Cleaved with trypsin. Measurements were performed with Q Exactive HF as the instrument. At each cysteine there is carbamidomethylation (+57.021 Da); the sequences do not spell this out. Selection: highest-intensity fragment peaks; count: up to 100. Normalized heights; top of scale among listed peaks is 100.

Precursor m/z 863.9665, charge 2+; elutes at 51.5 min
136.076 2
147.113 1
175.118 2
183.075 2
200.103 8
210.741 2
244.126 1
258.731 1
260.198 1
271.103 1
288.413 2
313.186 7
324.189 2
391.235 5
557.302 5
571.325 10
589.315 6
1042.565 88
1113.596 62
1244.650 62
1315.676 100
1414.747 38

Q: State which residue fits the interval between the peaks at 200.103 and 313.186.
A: Here the gap is 113.083, a match for leucine or isoleucine (L/I) with its residue mass of 113.084.

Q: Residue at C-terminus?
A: Arginine [R].

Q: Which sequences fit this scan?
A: AQLVAMAPIKDEWVR, 99%

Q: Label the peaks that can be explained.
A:
- y1, 175.118
- b2-NH3, 183.075
- b2, 200.103
- KD internal, 244.126
- b3, 313.186
- y9^2+, 557.302
- y4, 589.315
- y8, 1042.565
- y9, 1113.596
- y10, 1244.650
- y11, 1315.676
- y12, 1414.747

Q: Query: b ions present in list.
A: b2 and b3.

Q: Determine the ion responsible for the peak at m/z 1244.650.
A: The peak at m/z 1244.650 belongs to y10, i.e. the last 10 residues (MAPIKDEWVR), charge 1+.

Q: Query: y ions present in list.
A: y1, y4, y8, y9, y10, y11 and y12.